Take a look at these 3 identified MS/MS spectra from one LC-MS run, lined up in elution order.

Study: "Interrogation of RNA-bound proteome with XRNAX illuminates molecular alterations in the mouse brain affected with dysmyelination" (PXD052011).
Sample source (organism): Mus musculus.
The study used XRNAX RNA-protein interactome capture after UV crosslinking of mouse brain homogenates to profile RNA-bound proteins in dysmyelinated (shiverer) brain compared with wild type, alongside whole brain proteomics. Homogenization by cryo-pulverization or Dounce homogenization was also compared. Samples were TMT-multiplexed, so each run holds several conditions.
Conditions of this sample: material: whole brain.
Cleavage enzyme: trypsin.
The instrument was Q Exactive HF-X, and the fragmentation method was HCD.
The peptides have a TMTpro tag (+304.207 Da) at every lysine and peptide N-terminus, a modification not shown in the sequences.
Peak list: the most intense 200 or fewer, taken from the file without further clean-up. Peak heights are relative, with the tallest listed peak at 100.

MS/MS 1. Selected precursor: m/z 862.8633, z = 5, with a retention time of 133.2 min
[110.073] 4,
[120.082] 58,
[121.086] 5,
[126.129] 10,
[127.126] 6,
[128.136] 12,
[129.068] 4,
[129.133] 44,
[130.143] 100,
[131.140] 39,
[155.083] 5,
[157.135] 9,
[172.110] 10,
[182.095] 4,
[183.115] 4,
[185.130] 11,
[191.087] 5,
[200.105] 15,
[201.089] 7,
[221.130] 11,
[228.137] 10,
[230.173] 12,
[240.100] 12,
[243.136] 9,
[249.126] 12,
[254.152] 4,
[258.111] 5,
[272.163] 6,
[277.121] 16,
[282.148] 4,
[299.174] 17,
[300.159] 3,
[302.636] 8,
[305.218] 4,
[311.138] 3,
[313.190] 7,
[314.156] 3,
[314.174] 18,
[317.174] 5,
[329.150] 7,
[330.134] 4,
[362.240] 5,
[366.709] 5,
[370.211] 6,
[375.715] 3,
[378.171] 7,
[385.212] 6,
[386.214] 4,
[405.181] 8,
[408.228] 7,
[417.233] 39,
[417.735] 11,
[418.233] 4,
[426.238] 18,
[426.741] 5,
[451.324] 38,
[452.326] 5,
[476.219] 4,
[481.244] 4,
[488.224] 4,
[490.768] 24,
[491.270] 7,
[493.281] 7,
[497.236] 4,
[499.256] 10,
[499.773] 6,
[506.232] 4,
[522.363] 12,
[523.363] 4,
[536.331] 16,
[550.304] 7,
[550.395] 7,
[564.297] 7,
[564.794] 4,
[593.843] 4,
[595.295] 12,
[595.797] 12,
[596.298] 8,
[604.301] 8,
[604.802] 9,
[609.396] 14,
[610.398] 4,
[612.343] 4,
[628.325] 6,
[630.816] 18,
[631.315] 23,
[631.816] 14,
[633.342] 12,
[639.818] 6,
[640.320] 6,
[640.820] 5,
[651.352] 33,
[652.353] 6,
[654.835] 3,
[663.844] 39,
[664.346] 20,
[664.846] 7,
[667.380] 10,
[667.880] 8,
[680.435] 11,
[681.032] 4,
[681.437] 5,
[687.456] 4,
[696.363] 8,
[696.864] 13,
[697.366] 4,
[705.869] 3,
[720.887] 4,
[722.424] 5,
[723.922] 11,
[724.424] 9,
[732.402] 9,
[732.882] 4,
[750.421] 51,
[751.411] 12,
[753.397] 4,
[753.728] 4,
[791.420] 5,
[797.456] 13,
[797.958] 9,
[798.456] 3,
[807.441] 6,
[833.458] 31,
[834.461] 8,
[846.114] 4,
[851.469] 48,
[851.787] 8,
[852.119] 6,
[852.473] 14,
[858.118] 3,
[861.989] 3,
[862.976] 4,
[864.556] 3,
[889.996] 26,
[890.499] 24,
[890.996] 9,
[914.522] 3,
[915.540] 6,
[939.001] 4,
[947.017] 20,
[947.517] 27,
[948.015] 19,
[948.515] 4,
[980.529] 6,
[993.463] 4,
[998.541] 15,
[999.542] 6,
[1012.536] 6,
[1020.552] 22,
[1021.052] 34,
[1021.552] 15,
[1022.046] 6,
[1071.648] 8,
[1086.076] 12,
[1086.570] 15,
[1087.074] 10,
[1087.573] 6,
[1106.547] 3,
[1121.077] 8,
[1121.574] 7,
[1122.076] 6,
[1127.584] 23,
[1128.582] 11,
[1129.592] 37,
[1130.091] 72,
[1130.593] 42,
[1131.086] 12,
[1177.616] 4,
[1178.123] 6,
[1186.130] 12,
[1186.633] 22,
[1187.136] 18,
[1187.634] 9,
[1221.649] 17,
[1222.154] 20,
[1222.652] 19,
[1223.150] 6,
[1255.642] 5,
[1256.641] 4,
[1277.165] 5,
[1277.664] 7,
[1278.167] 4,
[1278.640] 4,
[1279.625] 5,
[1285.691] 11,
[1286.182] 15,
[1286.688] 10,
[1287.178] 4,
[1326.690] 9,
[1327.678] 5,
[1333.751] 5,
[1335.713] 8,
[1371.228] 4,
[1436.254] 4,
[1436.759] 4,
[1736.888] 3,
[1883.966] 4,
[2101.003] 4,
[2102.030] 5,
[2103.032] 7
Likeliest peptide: GMGTVTFEQAIEAVQAISMFNGQFLFDRPMHVK as its M+2 isotope
Match confidence: 0.95
PTMs: only the fixed ones; Chemical formula: C182[13C]14H305N45[15N]4O53S3; Bonds covered: 27 of 32
Assigned peaks:
451.324 y1
550.395 y2
687.456 y3
915.540 y5
1071.648 y6
536.331 y6(2+)
593.843 y7(2+)
1333.751 y8
667.380 y8(2+)
723.922 y9(2+)
797.456 y10(2+)
889.996 y12(2+)
947.017 y13(2+)
1020.552 y14(2+)
1086.076 y15(2+)
1129.592 y16(2+)
753.397 y16(3+)
1186.130 y17(2+)
1221.649 y18(2+)
1285.691 y19(2+)
362.240 b1
493.281 b2
550.304 b3
651.352 b4
750.421 b5
851.469 b6
998.541 b7
1127.584 b8
1255.642 b9
1326.690 b10
1121.077 y16-NH3(2+)
1177.616 y17-NH3(2+)
1277.165 y19-NH3(2+)
633.342 b4-H2O
833.458 b6-H2O
980.529 b7-H2O
1736.888 b29-H2O(2+)
722.424 a5
1436.759 parent(3+)
157.135 int. AI-CO
172.110 int. QA-CO
185.130 int. AI
200.105 int. QA
201.089 int. EA
221.130 int. TF-CO
228.137 int. VQ
240.100 int. EQ-H2O
243.136 int. IE
249.126 int. TF
254.152 int. AIS-H2O
258.111 int. EQ
272.163 int. AIS
277.121 int. FE
282.148 int. EAV-H2O
299.174 int. AVQ
300.159 int. EAV
311.138 int. EQA-H2O
313.190 int. QAI
314.174 int. AIE
329.150 int. EQA
370.211 int. AVQA
378.171 int. TFE
385.212 int. AIEA
405.181 int. FEQ
476.219 int. FEQA
506.232 int. TFEQ
110.073 Imm-H
120.082 Imm-F
305.218 cleaved tag
126.129 tag reporter
127.126 tag reporter
128.136 tag reporter
129.133 tag reporter
130.143 tag reporter
131.140 tag reporter
121.086 Imm-F isotope
386.214 int. AIEA isotope
452.326 y1 isotope
652.353 b4 isotope
667.880 y8(2+) isotope
724.424 y9(2+) isotope
753.728 y16(3+) isotope
797.958 y10(2+) isotope
798.456 y10(2+) 2nd isotope
834.461 b6-H2O isotope
852.473 b6 isotope
890.499 y12(2+) isotope
890.996 y12(2+) 2nd isotope
947.517 y13(2+) isotope
948.015 y13(2+) 2nd isotope
948.515 y13(2+) 3rd isotope
999.542 b7 isotope
1021.052 y14(2+) isotope
1021.552 y14(2+) 2nd isotope
1022.046 y14(2+) 3rd isotope
1086.570 y15(2+) isotope
1087.074 y15(2+) 2nd isotope
1087.573 y15(2+) 3rd isotope
1121.574 y16-NH3(2+) isotope
1122.076 y16-NH3(2+) 2nd isotope
1128.582 b8 isotope
1130.091 y16(2+) isotope
1130.593 y16(2+) 2nd isotope
1131.086 y16(2+) 3rd isotope
1178.123 y17-NH3(2+) isotope
1186.633 y17(2+) isotope
1187.136 y17(2+) 2nd isotope
1187.634 y17(2+) 3rd isotope
1222.154 y18(2+) isotope
1222.652 y18(2+) 2nd isotope
1223.150 y18(2+) 3rd isotope
1256.641 b9 isotope
1277.664 y19-NH3(2+) isotope
1278.167 y19-NH3(2+) 2nd isotope
1286.182 y19(2+) isotope
1286.688 y19(2+) 2nd isotope

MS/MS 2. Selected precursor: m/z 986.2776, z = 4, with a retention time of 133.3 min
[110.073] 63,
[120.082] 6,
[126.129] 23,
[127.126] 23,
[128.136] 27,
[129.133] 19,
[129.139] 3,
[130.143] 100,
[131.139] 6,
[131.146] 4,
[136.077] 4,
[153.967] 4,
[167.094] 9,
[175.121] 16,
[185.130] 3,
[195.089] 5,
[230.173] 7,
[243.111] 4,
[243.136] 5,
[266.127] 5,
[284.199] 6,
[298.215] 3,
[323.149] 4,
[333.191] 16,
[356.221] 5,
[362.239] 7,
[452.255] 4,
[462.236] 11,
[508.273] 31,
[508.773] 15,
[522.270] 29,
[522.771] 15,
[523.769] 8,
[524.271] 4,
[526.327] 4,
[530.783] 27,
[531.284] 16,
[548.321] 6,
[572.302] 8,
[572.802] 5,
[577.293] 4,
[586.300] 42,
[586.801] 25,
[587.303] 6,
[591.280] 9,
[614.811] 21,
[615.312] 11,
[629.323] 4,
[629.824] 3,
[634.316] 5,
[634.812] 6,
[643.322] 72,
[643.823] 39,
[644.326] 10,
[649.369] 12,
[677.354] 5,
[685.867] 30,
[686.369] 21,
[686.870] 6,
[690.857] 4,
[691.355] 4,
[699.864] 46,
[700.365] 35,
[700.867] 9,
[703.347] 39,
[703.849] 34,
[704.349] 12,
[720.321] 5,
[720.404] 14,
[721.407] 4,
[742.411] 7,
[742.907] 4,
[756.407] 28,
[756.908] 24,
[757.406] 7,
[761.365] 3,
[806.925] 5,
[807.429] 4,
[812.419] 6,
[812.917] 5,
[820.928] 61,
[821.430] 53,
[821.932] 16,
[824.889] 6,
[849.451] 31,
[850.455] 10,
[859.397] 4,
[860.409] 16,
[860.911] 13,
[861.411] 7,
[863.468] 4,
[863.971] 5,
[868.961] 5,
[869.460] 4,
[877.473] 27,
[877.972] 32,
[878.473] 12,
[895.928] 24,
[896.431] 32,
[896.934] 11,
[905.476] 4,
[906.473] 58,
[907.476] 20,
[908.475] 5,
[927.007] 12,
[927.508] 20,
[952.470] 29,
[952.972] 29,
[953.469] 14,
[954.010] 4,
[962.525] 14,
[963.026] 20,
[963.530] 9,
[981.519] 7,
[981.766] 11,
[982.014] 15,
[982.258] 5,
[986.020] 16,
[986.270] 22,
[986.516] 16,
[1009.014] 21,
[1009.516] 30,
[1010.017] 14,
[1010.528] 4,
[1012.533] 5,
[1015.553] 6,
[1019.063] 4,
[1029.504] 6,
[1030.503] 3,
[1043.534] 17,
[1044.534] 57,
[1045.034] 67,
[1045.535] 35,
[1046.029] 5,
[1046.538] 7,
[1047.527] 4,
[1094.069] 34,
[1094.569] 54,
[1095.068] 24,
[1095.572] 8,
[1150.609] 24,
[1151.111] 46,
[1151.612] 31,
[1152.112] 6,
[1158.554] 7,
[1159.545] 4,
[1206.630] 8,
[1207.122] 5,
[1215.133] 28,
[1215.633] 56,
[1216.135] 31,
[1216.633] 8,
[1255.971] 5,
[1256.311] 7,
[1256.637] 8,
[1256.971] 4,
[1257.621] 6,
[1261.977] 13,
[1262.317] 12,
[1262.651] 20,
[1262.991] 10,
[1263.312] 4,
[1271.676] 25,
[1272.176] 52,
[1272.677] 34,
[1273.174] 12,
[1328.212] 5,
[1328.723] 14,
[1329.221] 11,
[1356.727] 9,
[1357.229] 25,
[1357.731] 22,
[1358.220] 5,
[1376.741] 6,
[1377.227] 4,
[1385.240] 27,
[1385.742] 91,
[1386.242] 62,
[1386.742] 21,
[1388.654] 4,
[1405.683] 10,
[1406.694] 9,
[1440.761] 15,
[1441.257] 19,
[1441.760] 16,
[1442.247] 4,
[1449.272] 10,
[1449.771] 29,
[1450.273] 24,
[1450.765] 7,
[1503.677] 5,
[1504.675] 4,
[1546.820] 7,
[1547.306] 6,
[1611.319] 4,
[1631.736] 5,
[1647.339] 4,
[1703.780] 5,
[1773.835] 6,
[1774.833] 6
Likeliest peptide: GWTAEGHQGGLLELVALLAAQDMVEAVREEEASR as its M+2 isotope
Match confidence: 0.99
PTMs: only the fixed ones; Chemical formula: C164[13C]7H276N46[15N]2O56S; Bonds covered: 26 of 33
Assigned peaks:
175.121 y1
333.191 y3
462.236 y4
591.280 y5
720.321 y6
1405.683 y12
703.347 y12(2+)
824.889 y14(2+)
860.409 y15(2+)
895.928 y16(2+)
952.470 y17(2+)
1009.014 y18(2+)
1044.534 y19(2+)
1094.069 y20(2+)
1150.609 y21(2+)
1215.133 y22(2+)
1271.676 y23(2+)
1328.212 y24(2+)
1356.727 y25(2+)
1385.240 y26(2+)
1449.272 y27(2+)
362.239 b1
548.321 b2
649.369 b3
720.404 b4
849.451 b5
906.473 b6
1043.534 b7
522.270 b7(2+)
586.300 b8(2+)
614.811 b9(2+)
643.322 b10(2+)
699.864 b11(2+)
756.407 b12(2+)
820.928 b13(2+)
877.473 b14(2+)
927.007 b15(2+)
962.525 b16(2+)
1019.063 b17(2+)
859.397 y7-NH3
1029.504 y9-NH3
1158.554 y10-NH3
1257.621 y11-NH3
1388.654 y12-NH3
1503.677 y13-NH3
1631.736 y14-NH3
1773.835 y16-NH3
1440.761 y27-NH3(2+)
577.293 b8-H2O(2+)
634.316 b10-H2O(2+)
634.812 b10-NH3(2+)
690.857 b11-H2O(2+)
812.419 b13-NH3(2+)
868.961 b14-NH3(2+)
954.010 b16-NH3(2+)
878.473 a6
981.519 parent-NH3(4+)
167.094 int. GH-CO
185.130 int. AL
195.089 int. GH
243.111 int. QGG
243.136 int. LE
266.127 int. HQ
284.199 int. GLL
298.215 int. ALL
323.149 int. GHQ
356.221 int. LLE
110.073 Imm-H
126.129 tag reporter
127.126 tag reporter
128.136 tag reporter
129.133 tag reporter
129.139 tag reporter
130.143 tag reporter
131.139 tag reporter
131.146 tag reporter
522.771 b7(2+) isotope
586.801 b8(2+) isotope
587.303 b8(2+) 2nd isotope
615.312 b9(2+) isotope
643.823 b10(2+) isotope
644.326 b10(2+) 2nd isotope
691.355 b11-H2O(2+) isotope
700.365 b11(2+) isotope
700.867 b11(2+) 2nd isotope
703.849 y12(2+) isotope
704.349 y12(2+) 2nd isotope
721.407 b4 isotope
756.908 b12(2+) isotope
757.406 b12(2+) 2nd isotope
812.917 b13-NH3(2+) isotope
821.430 b13(2+) isotope
821.932 b13(2+) 2nd isotope
850.455 b5 isotope
860.911 y15(2+) isotope
861.411 y15(2+) 2nd isotope
869.460 b14-NH3(2+) isotope
877.972 b14(2+) isotope
896.431 y16(2+) isotope
896.934 y16(2+) 2nd isotope
907.476 b6 isotope
908.475 b6 2nd isotope
927.508 b15(2+) isotope
952.972 y17(2+) isotope
953.469 y17(2+) 2nd isotope
963.026 b16(2+) isotope
963.530 b16(2+) 2nd isotope
981.766 parent-NH3(4+) isotope
982.014 parent-NH3(4+) 2nd isotope
982.258 parent-NH3(4+) 3rd isotope
1009.516 y18(2+) isotope
1010.017 y18(2+) 2nd isotope
1030.503 y9-NH3 isotope
1045.034 y19(2+) isotope
1045.535 y19(2+) 2nd isotope
1046.029 y19(2+) 3rd isotope
1094.569 y20(2+) isotope
1095.068 y20(2+) 2nd isotope
1095.572 y20(2+) 3rd isotope
1151.111 y21(2+) isotope
1151.612 y21(2+) 2nd isotope
1152.112 y21(2+) 3rd isotope
1215.633 y22(2+) isotope
1216.135 y22(2+) 2nd isotope
1216.633 y22(2+) 3rd isotope
1272.176 y23(2+) isotope
1272.677 y23(2+) 2nd isotope
1273.174 y23(2+) 3rd isotope
1328.723 y24(2+) isotope
1329.221 y24(2+) 2nd isotope
1357.229 y25(2+) isotope
1357.731 y25(2+) 2nd isotope
1385.742 y26(2+) isotope
1386.242 y26(2+) 2nd isotope
1386.742 y26(2+) 3rd isotope
1406.694 y12 isotope
1441.257 y27-NH3(2+) isotope
1441.760 y27-NH3(2+) 2nd isotope
1449.771 y27(2+) isotope
1450.273 y27(2+) 2nd isotope
1450.765 y27(2+) 3rd isotope
1504.675 y13-NH3 isotope
1774.833 y16-NH3 isotope

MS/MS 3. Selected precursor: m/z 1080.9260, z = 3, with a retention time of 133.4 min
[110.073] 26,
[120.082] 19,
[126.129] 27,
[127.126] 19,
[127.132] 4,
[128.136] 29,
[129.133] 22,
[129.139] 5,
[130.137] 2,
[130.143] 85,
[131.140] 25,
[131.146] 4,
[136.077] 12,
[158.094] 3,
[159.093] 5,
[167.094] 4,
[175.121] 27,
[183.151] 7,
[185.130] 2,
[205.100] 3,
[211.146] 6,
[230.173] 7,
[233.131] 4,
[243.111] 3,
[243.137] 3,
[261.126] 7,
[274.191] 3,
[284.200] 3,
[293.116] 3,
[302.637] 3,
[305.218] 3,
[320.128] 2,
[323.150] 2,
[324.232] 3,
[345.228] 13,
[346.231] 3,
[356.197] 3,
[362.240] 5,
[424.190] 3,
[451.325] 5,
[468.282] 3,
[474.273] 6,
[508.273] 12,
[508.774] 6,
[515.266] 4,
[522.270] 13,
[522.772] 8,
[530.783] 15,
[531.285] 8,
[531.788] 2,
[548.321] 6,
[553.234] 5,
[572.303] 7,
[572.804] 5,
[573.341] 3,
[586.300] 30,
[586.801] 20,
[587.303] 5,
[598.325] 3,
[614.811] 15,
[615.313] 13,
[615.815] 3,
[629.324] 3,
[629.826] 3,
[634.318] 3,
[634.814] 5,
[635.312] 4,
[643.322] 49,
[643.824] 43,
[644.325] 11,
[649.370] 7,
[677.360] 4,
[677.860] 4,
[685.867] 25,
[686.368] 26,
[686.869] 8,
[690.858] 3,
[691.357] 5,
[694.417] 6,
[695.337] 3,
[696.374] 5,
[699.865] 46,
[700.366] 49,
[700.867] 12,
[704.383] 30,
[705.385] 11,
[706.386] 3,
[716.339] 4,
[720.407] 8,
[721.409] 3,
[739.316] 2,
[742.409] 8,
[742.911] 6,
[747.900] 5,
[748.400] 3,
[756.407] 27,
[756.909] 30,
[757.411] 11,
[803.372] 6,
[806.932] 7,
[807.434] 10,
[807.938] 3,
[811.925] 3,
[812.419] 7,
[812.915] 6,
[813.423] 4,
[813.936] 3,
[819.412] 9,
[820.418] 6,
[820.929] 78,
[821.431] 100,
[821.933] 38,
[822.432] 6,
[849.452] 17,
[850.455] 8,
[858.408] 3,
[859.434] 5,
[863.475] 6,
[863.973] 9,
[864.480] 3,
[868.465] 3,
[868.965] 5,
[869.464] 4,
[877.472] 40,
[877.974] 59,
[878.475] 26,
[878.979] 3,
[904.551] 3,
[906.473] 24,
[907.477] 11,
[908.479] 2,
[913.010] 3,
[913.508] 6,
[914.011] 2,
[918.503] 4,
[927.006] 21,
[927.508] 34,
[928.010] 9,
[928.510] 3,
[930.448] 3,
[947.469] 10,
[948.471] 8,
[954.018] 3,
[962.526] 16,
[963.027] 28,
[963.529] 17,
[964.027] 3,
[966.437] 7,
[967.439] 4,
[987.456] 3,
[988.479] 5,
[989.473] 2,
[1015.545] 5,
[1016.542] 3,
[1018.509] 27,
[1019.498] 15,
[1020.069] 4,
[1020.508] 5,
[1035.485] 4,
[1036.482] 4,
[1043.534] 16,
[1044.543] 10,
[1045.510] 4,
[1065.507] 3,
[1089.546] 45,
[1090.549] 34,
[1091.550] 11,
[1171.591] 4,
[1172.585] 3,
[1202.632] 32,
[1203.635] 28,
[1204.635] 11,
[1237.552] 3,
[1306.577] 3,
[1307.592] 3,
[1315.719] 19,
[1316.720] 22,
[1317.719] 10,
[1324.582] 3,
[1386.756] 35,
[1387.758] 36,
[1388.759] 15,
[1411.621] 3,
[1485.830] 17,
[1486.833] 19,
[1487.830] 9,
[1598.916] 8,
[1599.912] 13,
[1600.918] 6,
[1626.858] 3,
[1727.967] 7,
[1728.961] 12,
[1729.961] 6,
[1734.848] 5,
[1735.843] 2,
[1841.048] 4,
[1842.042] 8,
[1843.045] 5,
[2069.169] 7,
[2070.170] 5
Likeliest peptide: GWTAEGHQGGLLELVALLAAQDMVEAVR as its M+2 isotope
Match confidence: 0.99
PTMs: only the fixed ones; Chemical formula: C137[13C]7H233N37[15N]2O43S; Bonds covered: 27 of 27
Assigned peaks:
175.121 y1
274.191 y2
345.228 y3
474.273 y4
573.341 y5
704.383 y6
819.412 y7
947.469 y8
1018.509 y9
1089.546 y10
1202.632 y11
1315.719 y12
1386.756 y13
1485.830 y14
1598.916 y15
1727.967 y16
1841.048 y17
362.240 b1
548.321 b2
649.370 b3
720.407 b4
849.452 b5
906.473 b6
1043.534 b7
522.270 b7(2+)
1171.591 b8
586.300 b8(2+)
614.811 b9(2+)
643.322 b10(2+)
699.865 b11(2+)
756.407 b12(2+)
820.929 b13(2+)
877.472 b14(2+)
927.006 b15(2+)
962.526 b16(2+)
158.094 y1-NH3
686.368 y6-H2O
930.448 y8-NH3
634.318 b10-H2O(2+)
634.814 b10-NH3(2+)
690.858 b11-H2O(2+)
691.357 b11-NH3(2+)
747.900 b12-NH3(2+)
811.925 b13-H2O(2+)
812.419 b13-NH3(2+)
868.465 b14-H2O(2+)
868.965 b14-NH3(2+)
954.018 b16-NH3(2+)
878.475 a6
1015.545 a7
185.130 int. AL
243.111 int. QGG
243.137 int. LE
284.200 int. GLL
323.150 int. GHQ
356.197 int. QGGL
110.073 Imm-H
159.093 Imm-W
305.218 cleaved tag
126.129 tag reporter
127.126 tag reporter
127.132 tag reporter
128.136 tag reporter
129.133 tag reporter
129.139 tag reporter
130.137 tag reporter
130.143 tag reporter
131.140 tag reporter
131.146 tag reporter
346.231 y3 isotope
522.772 b7(2+) isotope
586.801 b8(2+) isotope
587.303 b8(2+) 2nd isotope
615.313 b9(2+) isotope
615.815 b9(2+) 2nd isotope
635.312 b10-NH3(2+) isotope
643.824 b10(2+) isotope
644.325 b10(2+) 2nd isotope
700.366 b11(2+) isotope
700.867 b11(2+) 2nd isotope
705.385 y6 isotope
706.386 y6 2nd isotope
721.409 b4 isotope
748.400 b12-NH3(2+) isotope
756.909 b12(2+) isotope
757.411 b12(2+) 2nd isotope
812.915 b13-NH3(2+) isotope
813.423 b13-NH3(2+) 2nd isotope
820.418 y7 isotope
821.431 b13(2+) isotope
821.933 b13(2+) 2nd isotope
822.432 b13(2+) 3rd isotope
850.455 b5 isotope
869.464 b14-NH3(2+) isotope
877.974 b14(2+) isotope
907.477 b6 isotope
908.479 b6 2nd isotope
927.508 b15(2+) isotope
928.010 b15(2+) 2nd isotope
928.510 b15(2+) 3rd isotope
948.471 y8 isotope
963.027 b16(2+) isotope
963.529 b16(2+) 2nd isotope
964.027 b16(2+) 3rd isotope
1016.542 a7 isotope
1044.543 b7 isotope
1090.549 y10 isotope
1091.550 y10 2nd isotope
1172.585 b8 isotope
1203.635 y11 isotope
1204.635 y11 2nd isotope
1316.720 y12 isotope
1317.719 y12 2nd isotope
1387.758 y13 isotope
1388.759 y13 2nd isotope
1486.833 y14 isotope
1487.830 y14 2nd isotope
1599.912 y15 isotope
1600.918 y15 2nd isotope
1728.961 y16 isotope
1729.961 y16 2nd isotope
1842.042 y17 isotope
1843.045 y17 2nd isotope